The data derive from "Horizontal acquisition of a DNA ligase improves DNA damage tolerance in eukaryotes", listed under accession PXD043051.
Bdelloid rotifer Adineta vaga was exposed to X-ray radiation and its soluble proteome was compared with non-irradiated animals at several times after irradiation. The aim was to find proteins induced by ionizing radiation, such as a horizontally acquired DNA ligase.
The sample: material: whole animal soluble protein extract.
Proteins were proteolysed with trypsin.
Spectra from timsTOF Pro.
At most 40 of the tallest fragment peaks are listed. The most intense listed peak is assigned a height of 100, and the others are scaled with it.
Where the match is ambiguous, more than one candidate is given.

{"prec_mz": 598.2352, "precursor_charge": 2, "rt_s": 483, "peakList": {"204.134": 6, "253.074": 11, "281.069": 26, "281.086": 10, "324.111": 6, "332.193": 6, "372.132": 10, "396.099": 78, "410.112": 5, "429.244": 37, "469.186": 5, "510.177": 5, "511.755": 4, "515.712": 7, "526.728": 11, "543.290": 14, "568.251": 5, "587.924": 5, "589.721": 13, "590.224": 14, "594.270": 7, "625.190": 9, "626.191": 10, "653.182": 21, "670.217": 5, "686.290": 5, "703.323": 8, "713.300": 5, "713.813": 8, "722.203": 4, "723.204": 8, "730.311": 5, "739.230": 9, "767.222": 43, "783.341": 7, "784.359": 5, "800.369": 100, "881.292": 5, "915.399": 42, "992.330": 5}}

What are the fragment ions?
204.134 is y2 +GK, 332.193 is y3 +Q, 429.244 is y4 +P, 543.290 is y5 +N, 703.323 is y6 +C(cam), 800.369 is y7 +P, 915.399 is y8 +D, 526.728 is y9 2+ +H, 281.069 is b2 +C(pyrocam)H, 396.099 is b3 +D, 653.182 is b5 +PC(cam), 767.222 is b6 +N, 992.330 is b8 +PQ, 686.290 is y6-NH3, 783.341 is y7-NH3, 253.074 is a2, 625.190 is a5, 739.230 is a6, 589.721 is p-NH3 2+, 372.132 is int. PC(cam)N, 469.186 is int. PC(cam)NP, 510.177 is int. HDPC(cam), 590.224 is p-NH3 2+ iso1

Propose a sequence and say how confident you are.
C(pyrocam)HDPC(cam)NPQGK
Match confidence: probable

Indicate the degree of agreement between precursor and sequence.
The deviation from the calculated m/z of 598.2346 is +1.0 ppm.